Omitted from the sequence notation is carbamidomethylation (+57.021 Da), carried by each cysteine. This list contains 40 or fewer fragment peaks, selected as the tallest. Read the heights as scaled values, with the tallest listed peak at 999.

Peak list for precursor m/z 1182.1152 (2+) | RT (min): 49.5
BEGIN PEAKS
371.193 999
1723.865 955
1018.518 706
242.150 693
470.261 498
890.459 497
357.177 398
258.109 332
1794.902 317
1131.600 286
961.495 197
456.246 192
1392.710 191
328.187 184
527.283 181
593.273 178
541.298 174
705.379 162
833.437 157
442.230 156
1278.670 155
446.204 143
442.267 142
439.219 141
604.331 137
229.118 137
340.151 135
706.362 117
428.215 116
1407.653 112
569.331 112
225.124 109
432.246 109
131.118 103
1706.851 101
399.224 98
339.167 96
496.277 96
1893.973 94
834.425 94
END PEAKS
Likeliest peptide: IQEVVAPSFNFLGAGGATTADVAK
Certainty: 99%
Formula: C106H167N27O34; Monoisotopic mass: 2362.2169 Da; Intensity explained: 85%; Residues whose order the peaks leave open: I1-Q2, P7-F9, G16-A17, T19-A20, D21-K24
Fragment annotation: 432.246: y4+ | 604.331: y6+ | 705.379: y7+ | 833.437: y9+ | 890.459: y10+ | 961.495: y11+ | 1018.518: y12+ | 1131.600: y13+ | 1278.670: y14+ | 1392.710: y15+ | 1723.865: y18+ | 1794.902: y19+ | 1893.973: y20+ | 242.150: b2+ | 371.193: b3+ | 470.261: b4+ | 569.331: b5+ | 1706.851: y18-NH3+ | 225.124: b2-NH3+ | 442.267: a4+ | 229.118: int. EV | 258.109: int. QE | 328.187: int. EVV | 339.167: int. QEV-H2O | 357.177: int. QEV | 399.224: int. EVVA | 446.204: int. PSFN | 456.246: int. QEVV | 593.273: int. PSFNF

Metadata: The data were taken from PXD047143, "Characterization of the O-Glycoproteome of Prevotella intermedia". The sample was sourced from Prevotella intermedia ATCC 25611 = DSM 20706. Conditions of this sample: strain: ATCC 25611. For digestion, trypsin was used. Which instrument? Orbitrap Fusion Lumos.